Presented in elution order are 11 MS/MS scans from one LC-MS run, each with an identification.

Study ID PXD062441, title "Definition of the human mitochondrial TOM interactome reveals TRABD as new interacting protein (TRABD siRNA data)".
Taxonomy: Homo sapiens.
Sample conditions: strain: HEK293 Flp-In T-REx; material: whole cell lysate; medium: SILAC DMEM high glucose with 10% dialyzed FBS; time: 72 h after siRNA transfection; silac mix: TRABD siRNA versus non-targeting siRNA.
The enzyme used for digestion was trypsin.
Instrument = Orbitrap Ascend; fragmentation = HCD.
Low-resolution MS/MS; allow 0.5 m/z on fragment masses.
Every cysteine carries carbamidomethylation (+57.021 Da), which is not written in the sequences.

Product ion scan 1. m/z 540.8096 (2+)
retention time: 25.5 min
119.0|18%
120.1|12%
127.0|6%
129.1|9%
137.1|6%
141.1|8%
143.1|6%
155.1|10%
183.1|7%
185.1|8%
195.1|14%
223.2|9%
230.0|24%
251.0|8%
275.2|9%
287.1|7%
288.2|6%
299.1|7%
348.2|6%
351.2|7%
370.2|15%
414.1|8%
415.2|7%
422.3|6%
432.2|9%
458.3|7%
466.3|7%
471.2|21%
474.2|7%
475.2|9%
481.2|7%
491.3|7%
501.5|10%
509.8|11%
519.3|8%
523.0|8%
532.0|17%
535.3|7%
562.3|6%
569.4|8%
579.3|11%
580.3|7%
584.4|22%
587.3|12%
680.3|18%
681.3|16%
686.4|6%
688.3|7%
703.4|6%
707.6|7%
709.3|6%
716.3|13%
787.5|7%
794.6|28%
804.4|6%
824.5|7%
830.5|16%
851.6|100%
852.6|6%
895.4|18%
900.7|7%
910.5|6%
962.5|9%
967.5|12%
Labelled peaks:
155.1,y1
299.1,y3
370.2,y4
471.2,y5
584.4,y6
794.6,y8
851.6,y9
230.0,b2
287.1,b3
137.1,y1-H2O
195.1,y2-NH3
962.5,y10-NH3
532.0,prec-H2O^2
Shortlist:
  TQGPILTASGK[+8.0142] - 0.99
Monoisotopic mass: 1079.6066 Da | Precursor error: -1.8 ppm | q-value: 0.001 | Source protein: Spermatid perinuclear RNA-binding protein (STRBP, Q96SI9) | Protein's organism: Homo sapiens

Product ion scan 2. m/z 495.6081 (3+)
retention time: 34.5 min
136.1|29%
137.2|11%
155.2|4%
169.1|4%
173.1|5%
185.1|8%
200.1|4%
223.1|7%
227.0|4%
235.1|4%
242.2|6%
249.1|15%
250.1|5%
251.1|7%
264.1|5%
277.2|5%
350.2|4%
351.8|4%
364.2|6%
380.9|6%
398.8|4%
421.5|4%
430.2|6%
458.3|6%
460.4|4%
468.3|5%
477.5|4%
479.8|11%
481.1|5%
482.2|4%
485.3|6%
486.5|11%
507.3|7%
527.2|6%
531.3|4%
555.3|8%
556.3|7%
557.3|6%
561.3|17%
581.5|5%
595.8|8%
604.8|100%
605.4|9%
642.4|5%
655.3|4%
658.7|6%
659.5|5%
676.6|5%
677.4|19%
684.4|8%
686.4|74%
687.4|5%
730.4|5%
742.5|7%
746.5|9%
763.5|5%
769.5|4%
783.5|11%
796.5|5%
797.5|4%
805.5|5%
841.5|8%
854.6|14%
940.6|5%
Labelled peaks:
185.1,y1
507.3,y4
380.9,y6^2
479.8,y8^2
561.3,y9^2
604.8,y10^2
686.4,y11^2
277.2,b2
364.2,b3
527.2,b4
841.5,y7-H2O
595.8,y10-H2O^2
677.4,y11-H2O^2
249.1,a2
136.1,Y immonium
Shortlist:
  IYSYVVSR[+10.0083]PQPR[+10.0083] - 0.99
Monoisotopic mass: 1483.8050 Da | Precursor error: -1.7 ppm | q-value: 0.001 | Source protein: FAS-associated factor 2 (FAF2, Q96CS3) | Protein's organism: Homo sapiens

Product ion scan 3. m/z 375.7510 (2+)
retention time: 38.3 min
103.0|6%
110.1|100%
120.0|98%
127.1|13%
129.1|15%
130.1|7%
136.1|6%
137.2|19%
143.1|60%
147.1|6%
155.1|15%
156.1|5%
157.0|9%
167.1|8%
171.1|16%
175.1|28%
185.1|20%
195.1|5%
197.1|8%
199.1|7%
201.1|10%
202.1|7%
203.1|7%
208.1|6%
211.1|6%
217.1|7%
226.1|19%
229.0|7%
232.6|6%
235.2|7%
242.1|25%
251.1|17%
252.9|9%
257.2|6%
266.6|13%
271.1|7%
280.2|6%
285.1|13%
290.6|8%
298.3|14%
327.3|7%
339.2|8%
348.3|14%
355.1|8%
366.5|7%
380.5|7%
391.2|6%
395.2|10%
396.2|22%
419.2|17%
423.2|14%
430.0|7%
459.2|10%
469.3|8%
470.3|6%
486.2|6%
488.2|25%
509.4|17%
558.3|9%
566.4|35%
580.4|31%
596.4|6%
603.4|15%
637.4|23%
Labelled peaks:
155.1,y1
226.1,y2
339.2,y3
396.2,y4
509.4,y5
580.4,y6
171.1,b2
242.1,b3
596.4,b7
137.2,y1-H2O
208.1,y2-H2O
143.1,a2
Shortlist:
  GLALGIAK[+8.0142] - 0.99
Monoisotopic mass: 749.4891 Da | Precursor error: -2.2 ppm | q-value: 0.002 | Source protein: Glutathione synthetase (GSS, P48637) | Protein's organism: Homo sapiens

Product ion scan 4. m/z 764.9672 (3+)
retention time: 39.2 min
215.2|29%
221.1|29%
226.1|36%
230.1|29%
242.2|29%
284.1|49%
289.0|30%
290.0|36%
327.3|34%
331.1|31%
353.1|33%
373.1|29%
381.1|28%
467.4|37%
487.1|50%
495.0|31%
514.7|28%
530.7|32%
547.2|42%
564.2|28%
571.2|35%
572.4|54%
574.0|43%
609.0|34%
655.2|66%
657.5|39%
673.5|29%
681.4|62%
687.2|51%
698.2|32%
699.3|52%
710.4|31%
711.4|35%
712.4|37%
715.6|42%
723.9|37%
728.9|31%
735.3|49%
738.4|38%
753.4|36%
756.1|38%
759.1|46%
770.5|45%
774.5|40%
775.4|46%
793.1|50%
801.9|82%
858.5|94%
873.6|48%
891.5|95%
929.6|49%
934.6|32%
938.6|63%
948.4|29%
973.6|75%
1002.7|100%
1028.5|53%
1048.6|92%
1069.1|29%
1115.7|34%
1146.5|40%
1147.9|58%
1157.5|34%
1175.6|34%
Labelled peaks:
230.1,y3^2
572.4,y4
687.2,y5
891.5,y7
1028.5,y8
514.7,y8^2
1157.5,y9
801.9,y13^2
858.5,y14^2
938.6,y15^2
289.0,b3
759.1,prec-H2O^3
Shortlist:
  AGCECLNESDEHGFDNCLR[+10.0083] - 0.99
Monoisotopic mass: 2291.8869 Da | Precursor error: -3.1 ppm | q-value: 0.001 | Source protein: Thioredoxin-like protein 1 (TXNL1, O43396) | Protein's organism: Homo sapiens

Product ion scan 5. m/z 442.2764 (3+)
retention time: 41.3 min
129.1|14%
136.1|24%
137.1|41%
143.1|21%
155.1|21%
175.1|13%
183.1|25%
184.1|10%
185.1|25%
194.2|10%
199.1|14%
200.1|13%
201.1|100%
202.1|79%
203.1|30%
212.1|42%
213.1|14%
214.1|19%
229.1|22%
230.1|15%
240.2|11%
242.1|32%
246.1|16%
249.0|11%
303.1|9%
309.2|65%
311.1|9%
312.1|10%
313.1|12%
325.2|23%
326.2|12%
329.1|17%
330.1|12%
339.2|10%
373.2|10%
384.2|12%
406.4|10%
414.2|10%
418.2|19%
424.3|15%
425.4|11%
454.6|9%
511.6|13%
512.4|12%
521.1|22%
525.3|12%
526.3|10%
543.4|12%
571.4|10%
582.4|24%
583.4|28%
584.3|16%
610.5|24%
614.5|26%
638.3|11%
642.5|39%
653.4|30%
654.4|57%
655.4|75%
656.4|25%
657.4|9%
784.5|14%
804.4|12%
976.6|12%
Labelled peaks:
155.1,y1
212.1,y2
309.2,y3
424.3,y4
525.3,y5
638.3,y6
976.6,y9
175.1,b3^2
137.1,y1-H2O
194.2,y2-H2O
185.1,a2
Shortlist:
  VLK[+8.0142]PIQLTDPGK[+8.0142] - 0.90
Monoisotopic mass: 1323.8097 Da | Precursor error: -1.7 ppm | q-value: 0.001 | Source protein: RNA 3'-terminal phosphate cyclase-like protein (RCL1, Q9Y2P8) | Protein's organism: Homo sapiens

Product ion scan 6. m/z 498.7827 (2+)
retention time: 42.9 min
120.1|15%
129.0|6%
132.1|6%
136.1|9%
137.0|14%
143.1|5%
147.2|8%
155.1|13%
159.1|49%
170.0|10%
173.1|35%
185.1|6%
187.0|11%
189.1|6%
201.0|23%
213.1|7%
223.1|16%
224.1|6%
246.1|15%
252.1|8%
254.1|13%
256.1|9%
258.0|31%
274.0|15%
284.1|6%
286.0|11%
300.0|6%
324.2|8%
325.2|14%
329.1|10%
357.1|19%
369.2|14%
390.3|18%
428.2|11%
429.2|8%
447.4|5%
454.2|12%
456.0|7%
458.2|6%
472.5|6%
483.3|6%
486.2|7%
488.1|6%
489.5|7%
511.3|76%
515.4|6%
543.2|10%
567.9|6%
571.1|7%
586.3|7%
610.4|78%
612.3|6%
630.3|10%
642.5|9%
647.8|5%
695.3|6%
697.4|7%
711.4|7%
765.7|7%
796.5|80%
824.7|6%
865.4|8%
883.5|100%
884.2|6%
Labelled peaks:
155.1,y1
254.1,y2
325.2,y3
454.2,y4
511.3,y5
256.1,y5^2
610.4,y6
796.5,y7
883.5,y8
201.0,b2
486.2,b4
543.2,b5
137.0,y1-H2O
865.4,y8-H2O
369.2,b3-H2O
173.1,a2
458.2,a4
159.1,W immonium
Shortlist:
  ISWVGEAVK[+8.0142] - 0.99
Monoisotopic mass: 995.5531 Da | Precursor error: -2.3 ppm | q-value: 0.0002 | Source protein: DNA (cytosine-5)-methyltransferase 1 (DNMT1, P26358) | Protein's organism: Homo sapiens

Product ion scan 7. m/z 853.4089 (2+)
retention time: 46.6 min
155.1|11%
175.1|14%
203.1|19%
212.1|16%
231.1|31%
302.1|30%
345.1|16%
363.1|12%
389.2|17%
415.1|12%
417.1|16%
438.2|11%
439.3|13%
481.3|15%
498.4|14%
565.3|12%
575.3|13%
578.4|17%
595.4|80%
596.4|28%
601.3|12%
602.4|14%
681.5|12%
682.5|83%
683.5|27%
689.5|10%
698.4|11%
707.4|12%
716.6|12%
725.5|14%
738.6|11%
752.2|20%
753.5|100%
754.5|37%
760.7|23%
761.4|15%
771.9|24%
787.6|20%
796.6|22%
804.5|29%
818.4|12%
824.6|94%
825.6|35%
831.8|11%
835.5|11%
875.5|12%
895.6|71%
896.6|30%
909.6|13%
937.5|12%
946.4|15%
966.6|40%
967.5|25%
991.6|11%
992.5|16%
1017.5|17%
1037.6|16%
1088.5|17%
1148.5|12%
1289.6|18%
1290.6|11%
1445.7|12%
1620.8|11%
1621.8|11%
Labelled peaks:
155.1,y1
212.1,y2
698.4,y6
1088.5,y9
1289.6,y11
1445.7,y13
771.9,y14^2
417.1,b4
909.6,b8
601.3,b6-NH3
389.2,a4
1290.6,y11 iso1
Shortlist:
  YPGVSNYQVEEDIGK[+8.0142] - 0.85
  something unlisted - 0.15
Monoisotopic mass: 1704.8086 Da | Precursor error: -3.2 ppm | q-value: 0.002 | Source protein: NEDD8-activating enzyme E1 regulatory subunit (NAE1, Q13564) | Protein's organism: Homo sapiens

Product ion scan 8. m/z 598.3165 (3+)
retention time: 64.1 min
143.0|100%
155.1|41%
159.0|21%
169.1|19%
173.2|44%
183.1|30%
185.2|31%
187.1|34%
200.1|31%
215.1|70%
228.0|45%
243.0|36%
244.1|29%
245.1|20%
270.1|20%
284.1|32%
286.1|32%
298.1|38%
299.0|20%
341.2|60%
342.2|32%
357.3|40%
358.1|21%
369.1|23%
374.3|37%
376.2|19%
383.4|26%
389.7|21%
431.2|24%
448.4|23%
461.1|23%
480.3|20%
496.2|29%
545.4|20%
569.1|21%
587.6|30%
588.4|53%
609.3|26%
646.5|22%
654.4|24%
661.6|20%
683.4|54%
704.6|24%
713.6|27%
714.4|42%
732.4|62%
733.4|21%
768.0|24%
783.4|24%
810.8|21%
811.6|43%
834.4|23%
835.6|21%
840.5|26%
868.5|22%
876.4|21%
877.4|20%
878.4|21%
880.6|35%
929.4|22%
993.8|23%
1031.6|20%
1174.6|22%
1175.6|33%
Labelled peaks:
155.1,y1
732.4,y5
868.5,y6
1031.6,y7
683.4,y10^2
783.4,y12^2
840.5,y13^2
228.0,b2
284.1,y2-H2O
431.2,y3-H2O
714.4,y5-H2O
200.1,a2
159.0,W immonium
733.4,y5 iso1
Shortlist:
  LNSIGNYYK[+8.0142]PWFFK[+8.0142] - 0.99
Monoisotopic mass: 1791.9319 Da | Precursor error: -2.4 ppm | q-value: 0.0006 | Source protein: Delta(24)-sterol reductase (DHCR24, Q15392) | Protein's organism: Homo sapiens

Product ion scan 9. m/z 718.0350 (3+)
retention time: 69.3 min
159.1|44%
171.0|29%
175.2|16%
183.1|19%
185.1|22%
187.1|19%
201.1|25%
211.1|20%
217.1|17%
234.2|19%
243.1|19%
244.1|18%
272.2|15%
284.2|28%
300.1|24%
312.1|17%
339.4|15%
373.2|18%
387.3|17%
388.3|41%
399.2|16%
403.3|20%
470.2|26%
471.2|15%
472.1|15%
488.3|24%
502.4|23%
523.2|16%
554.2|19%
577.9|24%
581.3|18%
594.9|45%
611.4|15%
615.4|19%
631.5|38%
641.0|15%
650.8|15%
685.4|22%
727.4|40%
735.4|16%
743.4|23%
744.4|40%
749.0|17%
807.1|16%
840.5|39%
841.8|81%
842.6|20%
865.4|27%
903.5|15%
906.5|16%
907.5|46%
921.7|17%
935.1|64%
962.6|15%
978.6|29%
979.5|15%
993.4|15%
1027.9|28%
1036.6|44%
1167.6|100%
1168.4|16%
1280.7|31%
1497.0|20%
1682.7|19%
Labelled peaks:
388.3,y3
502.4,y4
631.5,y5
744.4,y6
907.5,y7
1036.6,y8
1167.6,y9
1280.7,y10
641.0,y10^2
749.0,y12^2
1682.7,y14
841.8,y14^2
935.1,y15^2
171.0,b2
284.2,b3
470.2,b4
727.4,y6-NH3
159.1,W immonium
1168.4,y9 iso1
Shortlist:
  GIIWGEDTLMEYLENPK[+8.0142]K[+8.0142] - 0.99
Monoisotopic mass: 2151.0893 Da | Precursor error: -2.8 ppm | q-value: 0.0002 | Source protein: Cytochrome c (CYCS, P99999) | Protein's organism: Homo sapiens

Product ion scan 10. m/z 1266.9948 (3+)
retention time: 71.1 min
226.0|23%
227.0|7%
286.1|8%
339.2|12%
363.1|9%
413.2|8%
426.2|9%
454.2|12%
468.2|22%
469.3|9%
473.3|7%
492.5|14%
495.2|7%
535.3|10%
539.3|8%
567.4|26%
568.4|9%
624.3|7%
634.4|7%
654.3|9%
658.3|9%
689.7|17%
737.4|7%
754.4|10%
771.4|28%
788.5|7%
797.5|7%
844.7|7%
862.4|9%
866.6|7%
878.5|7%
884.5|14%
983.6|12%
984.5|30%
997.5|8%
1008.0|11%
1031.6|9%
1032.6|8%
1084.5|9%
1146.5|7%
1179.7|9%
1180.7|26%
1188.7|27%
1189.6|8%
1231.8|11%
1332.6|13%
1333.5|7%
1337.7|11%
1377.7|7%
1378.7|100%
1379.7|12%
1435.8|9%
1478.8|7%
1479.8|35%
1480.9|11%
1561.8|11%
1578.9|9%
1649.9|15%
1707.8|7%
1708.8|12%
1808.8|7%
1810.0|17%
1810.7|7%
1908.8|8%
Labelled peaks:
286.1,y2
788.5,y7
984.5,y9
1180.7,y11
1378.7,y13
1479.8,y14
1578.9,y15
1649.9,y16
1231.8,y24^2
473.3,b5
658.3,b7
771.4,b8
1337.7,b14
884.5,b18^2
1561.8,y15-NH3
754.4,b8-NH3
1008.0,y20-NH3^2 or y20-H2O^2
1379.7,y13 iso1
1480.9,y14 iso1
Shortlist:
  AMQAAGQIPATALLPTMTPDGLAVTPTPVPVVGSQMTR[+10.0083] - 0.90
Monoisotopic mass: 3797.9757 Da | Precursor error: -3.5 ppm | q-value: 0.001 | Source protein: Splicing factor U2AF 65 kDa subunit (U2AF2, P26368) | Protein's organism: Homo sapiens

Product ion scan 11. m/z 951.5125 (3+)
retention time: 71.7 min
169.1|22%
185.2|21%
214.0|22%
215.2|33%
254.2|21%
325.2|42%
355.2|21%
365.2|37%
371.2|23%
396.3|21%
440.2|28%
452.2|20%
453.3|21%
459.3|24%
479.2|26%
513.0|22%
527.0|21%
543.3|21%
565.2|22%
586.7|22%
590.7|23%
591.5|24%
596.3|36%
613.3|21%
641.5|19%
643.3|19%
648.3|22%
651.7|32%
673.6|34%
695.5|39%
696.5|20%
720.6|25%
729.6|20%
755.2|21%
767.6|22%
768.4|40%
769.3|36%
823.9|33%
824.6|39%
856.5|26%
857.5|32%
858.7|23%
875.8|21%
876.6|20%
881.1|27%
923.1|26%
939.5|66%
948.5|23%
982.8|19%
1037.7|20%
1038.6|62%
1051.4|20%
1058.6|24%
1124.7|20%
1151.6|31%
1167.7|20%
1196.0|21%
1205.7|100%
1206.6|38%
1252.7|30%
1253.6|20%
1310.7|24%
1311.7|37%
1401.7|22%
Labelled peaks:
325.2,y3
440.2,y4
596.3,y6
695.5,y7
939.5,y9
1038.6,y10
1151.6,y11
1252.7,y12
365.2,b3
452.2,b4
565.2,b5
1058.6,b10
1205.7,b11
651.7,b12^2
1401.7,b13
648.3,b6-H2O
948.5,b19-H2O^2
824.6,y8 or y17^2
696.5,y7 iso1
1206.6,b11 iso1
1253.6,y12 iso1
Shortlist:
  K[+8.0142]LDSLTTSFGFPVGAATLVDEVGVDVAK[+8.0142] - 0.99
Monoisotopic mass: 2851.5190 Da | Precursor error: -1.2 ppm | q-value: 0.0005 | Source protein: Trifunctional enzyme subunit alpha, mitochondrial (HADHA, P40939) | Protein's organism: Homo sapiens